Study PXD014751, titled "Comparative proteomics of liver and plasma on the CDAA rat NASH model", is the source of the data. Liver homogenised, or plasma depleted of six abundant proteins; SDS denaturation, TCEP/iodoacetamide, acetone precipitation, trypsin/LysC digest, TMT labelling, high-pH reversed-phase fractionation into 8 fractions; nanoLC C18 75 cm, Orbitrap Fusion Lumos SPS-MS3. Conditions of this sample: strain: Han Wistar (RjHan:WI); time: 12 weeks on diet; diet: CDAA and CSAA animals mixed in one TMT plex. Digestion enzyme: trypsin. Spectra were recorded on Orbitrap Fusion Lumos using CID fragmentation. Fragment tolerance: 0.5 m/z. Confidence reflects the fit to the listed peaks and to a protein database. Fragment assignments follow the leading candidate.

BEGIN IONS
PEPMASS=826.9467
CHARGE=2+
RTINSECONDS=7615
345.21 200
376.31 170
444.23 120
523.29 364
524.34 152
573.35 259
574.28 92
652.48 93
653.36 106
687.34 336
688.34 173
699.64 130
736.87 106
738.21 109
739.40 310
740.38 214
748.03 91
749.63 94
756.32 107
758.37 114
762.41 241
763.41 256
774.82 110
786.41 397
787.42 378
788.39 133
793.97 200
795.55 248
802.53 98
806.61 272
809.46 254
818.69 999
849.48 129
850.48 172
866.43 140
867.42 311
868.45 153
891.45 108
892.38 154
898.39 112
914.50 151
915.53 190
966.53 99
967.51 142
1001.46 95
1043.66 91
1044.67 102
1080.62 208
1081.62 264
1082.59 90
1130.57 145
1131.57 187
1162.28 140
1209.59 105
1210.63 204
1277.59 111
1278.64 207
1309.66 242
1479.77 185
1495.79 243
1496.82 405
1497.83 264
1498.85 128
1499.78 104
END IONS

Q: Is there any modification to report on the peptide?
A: Yep: a TMT 6/10/11-plex tag on the N-terminus and a TMT 6/10/11-plex tag on K10.

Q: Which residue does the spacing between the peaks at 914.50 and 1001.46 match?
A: gap=86.96; residue=serine (S); residue mass=87.03

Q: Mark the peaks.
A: y1 at 376.31, y2 at 523.29, y3 at 652.48, y4 at 739.40, y5 at 867.42, y6 at 966.53, y7 at 1080.62, y8 at 1209.59, b1 at 345.21, b2 at 444.23, b3 at 573.35, b4 at 687.34, b5 at 786.41, b6 at 914.50, b7 at 1001.46, b8 at 1130.57, b9 at 1277.59, y5-H2O at 849.48, y5-NH3 at 850.48, a5 at 758.37, y2 iso1 at 524.34, b3 iso1 at 574.28, b4 iso1 at 688.34, y5 iso1 at 868.45

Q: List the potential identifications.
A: (+229.16)-DVENVQSEFK(+229.16) (high)

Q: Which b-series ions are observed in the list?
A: b1, b2, b3, b4, b5, b6, b7, b8 and b9.